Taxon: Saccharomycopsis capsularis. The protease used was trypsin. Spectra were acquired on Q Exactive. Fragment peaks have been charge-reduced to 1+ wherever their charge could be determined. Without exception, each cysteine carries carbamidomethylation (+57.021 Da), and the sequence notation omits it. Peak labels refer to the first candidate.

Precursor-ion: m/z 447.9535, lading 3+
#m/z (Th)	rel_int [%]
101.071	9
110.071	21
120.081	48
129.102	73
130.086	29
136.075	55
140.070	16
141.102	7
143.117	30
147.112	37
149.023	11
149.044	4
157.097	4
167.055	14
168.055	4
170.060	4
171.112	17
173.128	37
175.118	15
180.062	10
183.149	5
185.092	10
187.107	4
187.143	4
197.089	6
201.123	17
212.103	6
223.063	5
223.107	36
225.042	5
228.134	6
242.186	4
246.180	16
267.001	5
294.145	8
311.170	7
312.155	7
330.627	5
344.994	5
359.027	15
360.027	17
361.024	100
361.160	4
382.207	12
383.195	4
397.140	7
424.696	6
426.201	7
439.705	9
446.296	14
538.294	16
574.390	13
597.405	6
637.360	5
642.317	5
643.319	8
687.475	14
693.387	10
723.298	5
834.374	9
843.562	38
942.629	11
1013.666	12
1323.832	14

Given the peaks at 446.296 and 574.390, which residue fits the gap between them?
The observed gap, 128.094, agrees with the residue mass of lysine (K), 128.095.

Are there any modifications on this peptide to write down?
No.

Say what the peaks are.
- a_1, 101.071
- y_1-H2O, 129.102
- y_1-NH3, 130.086
- y_1, 147.112
- b_2-H2O, 212.103
- AVG internal, 228.134
- y_2, 246.180
- b_3-H2O, 311.170
- b_3-NH3, 312.155
- b_4-H2O, 382.207
- b_4-NH3, 383.195
- y_4, 446.296
- b_6-H2O, 538.294
- y_5, 574.390
- b_7-H2O, 637.360
- y_6, 687.475
- y_8, 843.562
- y_9, 942.629
- y_10, 1013.666

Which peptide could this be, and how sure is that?
QTVAVGVIKSIVK
Match confidence: 99%

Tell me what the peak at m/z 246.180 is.
m/z 246.180 is due to y_2, that is, the last 2 residues (VK), charge 1+.

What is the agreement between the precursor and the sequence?
Calculation gives m/z 447.9537, hence an error of -0.3 ppm.